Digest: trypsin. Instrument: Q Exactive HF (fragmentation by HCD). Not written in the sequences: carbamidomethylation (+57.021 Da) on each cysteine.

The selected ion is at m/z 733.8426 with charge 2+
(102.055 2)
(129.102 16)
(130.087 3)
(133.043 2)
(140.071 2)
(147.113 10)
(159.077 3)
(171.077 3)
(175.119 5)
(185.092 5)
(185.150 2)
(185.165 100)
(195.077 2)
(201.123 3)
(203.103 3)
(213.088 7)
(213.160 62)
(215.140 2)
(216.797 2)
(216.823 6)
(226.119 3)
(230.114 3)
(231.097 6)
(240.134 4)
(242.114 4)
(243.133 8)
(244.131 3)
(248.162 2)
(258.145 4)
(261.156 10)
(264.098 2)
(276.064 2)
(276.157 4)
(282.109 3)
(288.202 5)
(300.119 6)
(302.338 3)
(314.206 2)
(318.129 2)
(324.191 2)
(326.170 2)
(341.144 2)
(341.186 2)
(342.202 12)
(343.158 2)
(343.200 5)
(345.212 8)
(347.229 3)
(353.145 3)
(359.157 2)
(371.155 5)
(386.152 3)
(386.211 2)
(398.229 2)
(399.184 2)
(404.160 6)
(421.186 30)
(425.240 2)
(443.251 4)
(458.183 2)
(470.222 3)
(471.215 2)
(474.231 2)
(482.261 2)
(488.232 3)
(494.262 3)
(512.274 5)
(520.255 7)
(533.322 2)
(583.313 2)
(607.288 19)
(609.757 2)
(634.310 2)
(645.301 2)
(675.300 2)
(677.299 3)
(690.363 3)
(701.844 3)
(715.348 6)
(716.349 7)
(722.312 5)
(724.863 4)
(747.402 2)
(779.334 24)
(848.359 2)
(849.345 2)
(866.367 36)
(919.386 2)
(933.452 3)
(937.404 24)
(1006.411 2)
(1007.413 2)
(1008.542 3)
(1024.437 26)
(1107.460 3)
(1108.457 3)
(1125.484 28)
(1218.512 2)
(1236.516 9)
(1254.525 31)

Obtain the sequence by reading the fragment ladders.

Precursor at m/z 733.8426 and 2+, hence neutral mass 1465.671 Da.

y ladder from the C-terminus, baseline water + proton = 19.018:
y1 147.113: +128.095 = K
y2 261.156: +114.043 = N
y3 421.186: +160.030 = C(+57.02)
y4 520.255: +99.069 = V
y5 607.288: +87.033 = S
y6 722.312: +115.024 = D
y7 779.334: +57.022 = G
y8 866.367: +87.033 = S
y9 937.404: +71.037 = A
y10 1024.437: +87.033 = S
y11 1125.484: +101.047 = T
y12 1254.525: +129.041 = E
Final y -> MH+: 212.15 = perhaps L/I + V (order unknown)

Reading from the N-terminal end, the b series starts at a proton (1.007):
b2 213.160: +212.153 = perhaps L/I + V (order unknown)
b3 342.202: +129.042 = E
b4 443.251: +101.049 = T

Combined: [212.153 Da]ETSASGDSVCNK. These steps give only the mass of each gap.

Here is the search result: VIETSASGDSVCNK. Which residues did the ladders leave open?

The gap of 212.153 is VI, calculated 212.152.
Calculated mass 1465.672 Da; observed 1465.671 Da.

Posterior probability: 99%
Matched peaks:
- a2, 185.17
- b2, 213.16
- y8, 866.37
- y12, 1254.53
- y3, 421.19
- y11, 1125.48
- y10, 1024.44
- y9, 937.40
- y7, 779.33
- y5, 607.29
- y1-H2O, 129.10
- b3, 342.20
- y2, 261.16
- y1, 147.11
- y12-H2O, 1236.52
- int(IE), 243.13
- int(ET-H2O), 213.09
- y4, 520.26
- int(ETS-H2O), 300.12
- y3-NH3, 404.16
- int(ET), 231.10
- y6, 722.31
- b5-H2O, 512.27
- b4, 443.25
- int(ET-CO), 203.10
- y1-NH3, 130.09
- y2-NH3, 244.13
- y11-NH3, 1108.46
- int(SA), 159.08
- immonium E, 102.06
- int(IE-CO), 215.14
- y9-H2O, 919.39
- b4-H2O, 425.24
- y8-H2O, 848.36
- y13-H2O 2+, 675.30
- immonium C(cam), 133.04
- int(ETS), 318.13
- b6-H2O, 583.31
- a3, 314.21
- b3-H2O, 324.19
- y8-NH3, 849.35
- y10-NH3, 1007.41
- int(GDSV), 359.16